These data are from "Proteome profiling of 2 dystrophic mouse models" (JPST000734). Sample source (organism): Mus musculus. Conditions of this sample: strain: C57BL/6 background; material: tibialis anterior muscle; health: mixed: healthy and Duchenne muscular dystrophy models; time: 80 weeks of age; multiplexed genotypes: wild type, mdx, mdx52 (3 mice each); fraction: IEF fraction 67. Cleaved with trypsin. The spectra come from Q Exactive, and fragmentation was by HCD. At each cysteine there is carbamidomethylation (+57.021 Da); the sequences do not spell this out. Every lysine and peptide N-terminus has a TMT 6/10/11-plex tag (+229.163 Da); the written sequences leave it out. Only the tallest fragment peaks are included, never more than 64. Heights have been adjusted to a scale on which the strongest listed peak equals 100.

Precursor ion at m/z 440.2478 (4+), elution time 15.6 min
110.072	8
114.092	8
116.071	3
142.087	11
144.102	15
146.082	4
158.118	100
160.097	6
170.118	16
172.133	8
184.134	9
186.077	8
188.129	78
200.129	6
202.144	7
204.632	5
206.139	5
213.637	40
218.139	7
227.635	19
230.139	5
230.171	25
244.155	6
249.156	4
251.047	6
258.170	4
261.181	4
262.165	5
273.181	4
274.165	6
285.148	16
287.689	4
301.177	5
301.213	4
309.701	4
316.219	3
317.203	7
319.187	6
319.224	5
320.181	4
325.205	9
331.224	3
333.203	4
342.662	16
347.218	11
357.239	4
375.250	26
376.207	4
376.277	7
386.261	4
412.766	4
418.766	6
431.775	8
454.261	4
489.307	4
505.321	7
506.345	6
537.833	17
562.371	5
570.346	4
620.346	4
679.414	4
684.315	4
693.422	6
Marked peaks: 376.28 y1 +K; 505.32 y2 +E; 620.35 y3 +D; 489.31 y4^2 +K; 537.83 y5^2 +P; 317.20 b1 +S; 454.26 b2 +H; 227.64 b2^2; 285.15 b3^2 +D; 684.32 b4 +D; 342.66 b4^2; 244.16 y2-18^2; 110.07 Imm-H; 230.17 intact tag
Leading candidate: SHDDPKDEK 0.99
Calculated mass: 1756.9564 Da | Explained intensity: 22% | Bonds covered: 8 of 8 | From protein: tRNA (guanine-N(7)-)-methyltransferase (Mettl1, Q9Z120) | Species: Mus musculus | Stretches of unproven order: none